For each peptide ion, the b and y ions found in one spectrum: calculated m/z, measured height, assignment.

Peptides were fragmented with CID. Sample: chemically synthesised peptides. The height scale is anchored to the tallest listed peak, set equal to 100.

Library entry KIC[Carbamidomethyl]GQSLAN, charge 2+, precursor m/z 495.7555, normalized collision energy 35
-----
204.098 / 22 y2
230.123 / 1 b4 2+
242.186 / 5 b2
294.152 / 1 b5 2+
317.182 / 4 y3
337.668 / 1 b6 2+
394.210 / 5 b7 2+
402.217 / 18 b3
404.214 / 19 y4
429.729 / 17 b8 2+
459.238 / 5 b4
532.273 / 2 y5
587.297 / 28 b5
589.294 / 17 y6
674.329 / 8 b6
749.325 / 13 y7
787.413 / 54 b7
858.450 / 100 b8
862.409 / 1 y8
-----

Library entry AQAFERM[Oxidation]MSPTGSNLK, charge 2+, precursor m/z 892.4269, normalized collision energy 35
-----
260.197 / 5 y2
271.140 / 7 b3
374.240 / 12 y3
402.217 / 3 y8 2+
418.208 / 4 b4
461.272 / 9 y4
491.218 / 4 b8 2+
518.293 / 30 y5
541.254 / 4 y10 2+
547.251 / 14 b5
583.260 / 4 b10 2+
619.305 / 41 y11 2+
619.341 / 41 y6
633.784 / 15 b11 2+
662.295 / 9 b12 2+
683.826 / 6 y12 2+
703.352 / 38 b6
716.394 / 99 y7
757.361 / 31 y13 2+
762.832 / 50 b14 2+
792.879 / 52 y14 2+
803.426 / 75 y8
819.374 / 79 b15 2+
850.388 / 29 b7
934.466 / 3 y9
981.428 / 100 b8
1068.460 / 90 b9
1081.502 / 24 y10
1165.513 / 7 b10
1237.603 / 38 y11
1266.561 / 37 b11
1323.582 / 25 b12
1366.645 / 13 y12
1410.614 / 30 b13
1513.714 / 7 y13
1524.657 / 33 b14
1584.751 / 11 y14
1637.741 / 35 b15
-----

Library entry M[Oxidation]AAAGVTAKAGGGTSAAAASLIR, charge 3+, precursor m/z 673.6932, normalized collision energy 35
-----
219.080 / 17 b2
280.182 / 1 y5 2+
288.203 / 13 y2
290.117 / 20 b3
315.700 / 1 y6 2+
351.219 / 1 y7 2+
361.154 / 19 b4
401.287 / 16 y3
409.215 / 2 b9 2+
418.175 / 3 b5
430.253 / 3 y9 2+
444.734 / 2 b10 2+
473.245 / 5 b11 2+
480.777 / 4 y10 2+
488.319 / 45 y4
509.288 / 1 y11 2+
517.244 / 33 b6
530.266 / 5 b13 2+
537.799 / 1 y12 2+
559.356 / 49 y5
566.309 / 3 y13 2+
580.790 / 21 b14 2+
601.828 / 7 y14 2+
618.292 / 14 b7
624.306 / 16 b15 2+
630.393 / 58 y6
659.825 / 29 b16 2+
665.875 / 27 y15 2+
689.329 / 8 b8
695.343 / 23 b17 2+
701.394 / 75 y16 2+
701.430 / 75 y7
730.862 / 40 b18 2+
751.918 / 64 y17 2+
766.380 / 43 b19 2+
772.468 / 31 y8
801.452 / 29 y18 2+
809.896 / 22 b20 2+
817.424 / 5 b9
829.963 / 100 y19 2+
859.500 / 27 y9
865.481 / 100 y20 2+
866.438 / 56 b21 2+
888.461 / 5 b10
901.000 / 46 y21 2+
922.980 / 20 b22 2+
936.518 / 7 y22 2+
945.482 / 4 b11
960.547 / 3 y10
1002.504 / 2 b12
1017.569 / 4 y11
1059.525 / 1 b13
1074.590 / 3 y12
1131.612 / 2 y13
1160.573 / 2 b14
1202.649 / 1 y14
1247.605 / 1 b15
1318.642 / 1 b16
1601.897 / 1 y18
-----

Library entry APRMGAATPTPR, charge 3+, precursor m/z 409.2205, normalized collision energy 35
-----
136.589 / 1 y2 2+
163.103 / 1 b3 2+
169.097 / 1 b2
175.119 / 2 y1
187.113 / 1 y3 2+
235.640 / 37 y4 2+
257.134 / 1 b5 2+
272.172 / 4 y2
286.164 / 13 y5 2+
292.652 / 3 b6 2+
321.682 / 1 y6 2+
325.198 / 2 b3
328.171 / 32 b7 2+
357.201 / 1 y7 2+
373.219 / 8 y3
378.695 / 100 b8 2+
385.711 / 2 y8 2+
427.221 / 1 b9 2+
451.232 / 1 y9 2+
456.239 / 1 b4
470.272 / 91 y4
477.745 / 1 b10 2+
513.260 / 2 b5
529.282 / 1 y10 2+
571.320 / 6 y5
584.297 / 5 b6
642.357 / 1 y6
655.334 / 7 b7
713.394 / 1 y7
756.382 / 15 b8
954.483 / 1 b10
-----

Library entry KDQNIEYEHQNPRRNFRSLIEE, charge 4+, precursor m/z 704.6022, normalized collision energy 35
-----
244.129 / 5 b2
277.103 / 2 y2
300.161 / 1 b5 2+
372.188 / 2 b3
386.512 / 1 b9 3+
390.187 / 1 y3
429.198 / 1 b10 3+
440.577 / 1 y10 3+
446.214 / 1 b7 2+
447.240 / 1 y7 2+
467.213 / 1 b11 3+
472.928 / 2 y11 3+
486.231 / 1 b4
499.564 / 1 b12 3+
503.271 / 1 y4
504.261 / 1 y8 2+
510.735 / 2 b8 2+
510.943 / 2 y12 3+
551.597 / 2 b13 3+
553.629 / 3 y13 3+
579.265 / 3 b9 2+
582.312 / 12 y9 2+
590.303 / 3 y5
599.315 / 100 b5
599.315 / 100 y14 3+
603.631 / 7 b14 3+
641.645 / 5 b15 3+
642.329 / 10 y15 3+
643.294 / 3 b10 2+
690.668 / 13 b16 3+
708.889 / 2 y11 2+
728.357 / 7 b6
739.698 / 44 y17 3+
746.404 / 2 y6
748.842 / 2 b12 2+
765.910 / 4 y12 2+
771.713 / 5 b18 3+
777.393 / 31 y18 3+
809.407 / 11 b19 3+
815.407 / 67 y19 3+
826.892 / 5 b13 2+
829.940 / 7 y13 2+
847.102 / 19 b20 3+
858.093 / 84 y20 3+
890.116 / 22 b21 3+
891.421 / 81 b7
893.473 / 7 y7
898.469 / 17 y14 2+
961.964 / 3 b15 2+
962.990 / 4 y15 2+
1007.516 / 5 y8
1020.463 / 8 b8
1035.499 / 4 b16 2+
1044.522 / 6 y16 2+
1109.043 / 3 y17 2+
1113.549 / 1 b17 2+
1157.065 / 1 b18 2+
1157.522 / 2 b9
1163.617 / 1 y9
1165.585 / 3 y18 2+
1222.607 / 1 y19 2+
1285.581 / 1 b10
1286.636 / 1 y20 2+
1334.671 / 1 b21 2+
1416.771 / 1 y11
1496.676 / 1 b12
1658.872 / 1 y13
-----

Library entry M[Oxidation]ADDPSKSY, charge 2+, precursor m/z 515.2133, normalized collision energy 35
-----
182.081 / 34 y1
219.080 / 26 b2
269.113 / 73 y2
291.150 / 1 y5 2+
334.107 / 18 b3
381.160 / 9 b7 2+
397.208 / 11 y3
424.676 / 21 b8 2+
449.134 / 86 b4
484.240 / 8 y4
546.186 / 3 b5
581.293 / 100 y5
633.218 / 14 b6
696.320 / 31 y6
761.313 / 87 b7
811.347 / 45 y7
848.345 / 56 b8
882.384 / 4 y8
-----

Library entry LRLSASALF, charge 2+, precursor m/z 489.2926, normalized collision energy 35
-----
166.086 / 37 y1
270.192 / 7 b2
271.176 / 1 b5 2+
279.170 / 19 y2
350.207 / 21 y3
350.211 / 21 b7 2+
383.277 / 4 b3
406.753 / 82 b8 2+
437.239 / 8 y4
470.309 / 5 b4
508.277 / 2 y5
541.346 / 15 b5
595.309 / 2 y6
628.378 / 6 b6
699.415 / 51 b7
708.393 / 10 y7
812.499 / 100 b8
864.494 / 1 y8
-----

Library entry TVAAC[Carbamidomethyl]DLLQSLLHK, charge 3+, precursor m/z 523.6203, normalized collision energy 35
-----
199.132 / 1 y3 2+
201.123 / 5 b2
272.160 / 1 b3
284.172 / 1 y2
299.190 / 1 y5 2+
343.198 / 1 b4
363.219 / 1 y6 2+
397.256 / 1 y3
419.761 / 1 y7 2+
476.303 / 1 y8 2+
503.228 / 1 b5
510.340 / 1 y4
533.816 / 1 y9 2+
597.372 / 1 y5
613.832 / 3 y10 2+
618.255 / 1 b6
649.350 / 4 y11 2+
684.869 / 100 y12 2+
711.874 / 1 b13 2+
725.430 / 1 y6
731.339 / 1 b7
734.403 / 1 y13 2+
838.515 / 1 y7
844.423 / 1 b8
951.599 / 1 y8
972.482 / 1 b9
1059.514 / 1 b10
1066.625 / 1 y9
1172.598 / 1 b11
1226.656 / 1 y10
1285.682 / 1 b12
-----

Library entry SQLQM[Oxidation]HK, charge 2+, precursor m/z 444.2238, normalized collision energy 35
-----
147.113 / 6 y1
216.098 / 54 b2
280.136 / 1 y4 2+
284.172 / 8 y2
329.182 / 20 b3
336.679 / 14 y5 2+
371.171 / 2 b6 2+
400.708 / 10 y6 2+
431.207 / 16 y3
457.241 / 2 b4
559.266 / 32 y4
604.276 / 3 b5
672.350 / 100 y5
741.335 / 14 b6
800.408 / 1 y6
-----

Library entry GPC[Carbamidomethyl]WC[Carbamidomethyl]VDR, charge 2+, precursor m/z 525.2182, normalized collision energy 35
-----
155.081 / 3 b2
175.119 / 11 y1
275.126 / 1 y4 2+
290.146 / 13 y2
315.112 / 36 b3
368.166 / 2 y5 2+
389.214 / 16 y3
448.181 / 56 y6 2+
496.707 / 37 y7 2+
501.191 / 18 b4
549.245 / 67 y4
661.222 / 6 b5
735.324 / 100 y5
760.291 / 8 b6
875.317 / 9 b7
895.355 / 38 y6
-----